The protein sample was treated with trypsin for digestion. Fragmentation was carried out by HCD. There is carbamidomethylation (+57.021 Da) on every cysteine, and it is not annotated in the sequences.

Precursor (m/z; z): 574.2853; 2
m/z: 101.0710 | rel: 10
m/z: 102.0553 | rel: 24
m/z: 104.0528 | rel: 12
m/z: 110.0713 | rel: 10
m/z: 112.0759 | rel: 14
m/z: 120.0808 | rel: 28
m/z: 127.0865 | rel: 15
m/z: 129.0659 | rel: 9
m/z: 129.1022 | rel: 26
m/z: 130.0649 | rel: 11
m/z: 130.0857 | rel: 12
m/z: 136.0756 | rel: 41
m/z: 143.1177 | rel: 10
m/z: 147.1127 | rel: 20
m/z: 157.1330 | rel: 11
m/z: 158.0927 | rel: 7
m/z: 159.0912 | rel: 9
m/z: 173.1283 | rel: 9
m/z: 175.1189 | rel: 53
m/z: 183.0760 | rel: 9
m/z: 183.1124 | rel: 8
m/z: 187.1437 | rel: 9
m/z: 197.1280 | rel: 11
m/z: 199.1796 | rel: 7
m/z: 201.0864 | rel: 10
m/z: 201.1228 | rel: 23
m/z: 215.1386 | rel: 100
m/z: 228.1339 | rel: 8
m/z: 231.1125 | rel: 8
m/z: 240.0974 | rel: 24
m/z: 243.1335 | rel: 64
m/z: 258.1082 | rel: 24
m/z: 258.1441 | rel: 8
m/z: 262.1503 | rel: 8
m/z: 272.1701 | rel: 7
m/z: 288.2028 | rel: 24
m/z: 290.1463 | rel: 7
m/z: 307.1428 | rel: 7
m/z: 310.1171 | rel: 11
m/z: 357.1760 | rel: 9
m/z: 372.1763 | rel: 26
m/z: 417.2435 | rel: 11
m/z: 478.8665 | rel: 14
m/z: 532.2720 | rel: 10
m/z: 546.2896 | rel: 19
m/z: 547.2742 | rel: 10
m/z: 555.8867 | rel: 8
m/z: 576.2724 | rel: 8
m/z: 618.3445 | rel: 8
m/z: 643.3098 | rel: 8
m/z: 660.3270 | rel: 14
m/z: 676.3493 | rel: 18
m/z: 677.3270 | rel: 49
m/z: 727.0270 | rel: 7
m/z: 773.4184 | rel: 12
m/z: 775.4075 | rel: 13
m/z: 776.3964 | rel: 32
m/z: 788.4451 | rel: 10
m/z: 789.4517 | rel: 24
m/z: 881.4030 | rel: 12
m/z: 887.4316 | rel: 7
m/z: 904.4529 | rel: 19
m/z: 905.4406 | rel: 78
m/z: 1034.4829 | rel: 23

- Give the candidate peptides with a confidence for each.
  LEEVMQ[Deamidated]ELR (prob. 0.99)

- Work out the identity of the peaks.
  y1 at 175.1189, y2 at 288.2028, y3 at 417.2435, y4 at 546.2896, y5 at 677.3270, y6 at 776.3964, y7 at 905.4406, y8 at 1034.4829, b2 at 243.1335, b3 at 372.1763, y1-NH3 at 158.0927, y7-H2O at 887.4316, a2 at 215.1386, immonium E at 102.0553, immonium M at 104.0528

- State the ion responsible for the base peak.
  The signal at m/z 215.1386 corresponds to a2, namely the first 2 residues (LE), charge 1+, minus CO.

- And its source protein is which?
  Coronin-1B (CORO1B, Q9BR76), residues 453 to 461.